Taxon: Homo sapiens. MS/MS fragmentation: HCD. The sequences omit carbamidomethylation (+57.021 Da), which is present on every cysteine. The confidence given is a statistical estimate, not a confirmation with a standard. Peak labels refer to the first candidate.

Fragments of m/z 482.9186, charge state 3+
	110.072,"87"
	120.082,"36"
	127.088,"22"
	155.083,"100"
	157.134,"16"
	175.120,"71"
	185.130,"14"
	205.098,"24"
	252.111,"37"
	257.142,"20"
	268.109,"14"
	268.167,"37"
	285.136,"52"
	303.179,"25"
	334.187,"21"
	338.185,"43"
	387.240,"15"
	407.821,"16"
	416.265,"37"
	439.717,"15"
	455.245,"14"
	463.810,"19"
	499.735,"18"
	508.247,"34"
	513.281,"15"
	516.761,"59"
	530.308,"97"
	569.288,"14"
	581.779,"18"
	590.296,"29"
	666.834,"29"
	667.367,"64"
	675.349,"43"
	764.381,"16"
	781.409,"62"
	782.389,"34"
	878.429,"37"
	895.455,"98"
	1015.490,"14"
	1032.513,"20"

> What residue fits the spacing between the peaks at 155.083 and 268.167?
With a residue mass of 113.084, leucine or isoleucine (L/I) matches the gap of 113.084.

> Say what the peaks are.
ion	m/z
b2	155.083
y7	895.455
y4	530.308
immonium H	110.072
y1	175.120
y5	667.367
y6	781.409
y8²⁺	516.761
int. FH	285.136
y11²⁺	675.349
b3	268.167
int. HN	252.111
y7-NH3	878.429
y3	416.265
immonium F	120.082
y8-NH3²⁺	508.247
y11-NH3²⁺	666.834
y9²⁺	590.296
y2	303.179
a2	127.088
y5²⁺	334.187
y8	1032.513
y4-NH3²⁺	257.142
y9-NH3²⁺	581.779
y6-NH3	764.381
y4-NH3	513.281
y7-NH3²⁺	439.717
int. GLFH	455.245
y8-NH3	1015.490

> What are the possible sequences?
PGLFHNNHNLQR, very strong, 99%

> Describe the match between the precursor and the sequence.
That is an error of +4.4 ppm, since the calculated m/z is 482.9165.

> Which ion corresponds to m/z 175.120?
Ion y1 is the peak at m/z 175.120: the last residue (R), charge 1+.

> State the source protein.
Leucine-rich repeat-containing protein 15 (LRRC15, Q8TF66), residues 238 to 249.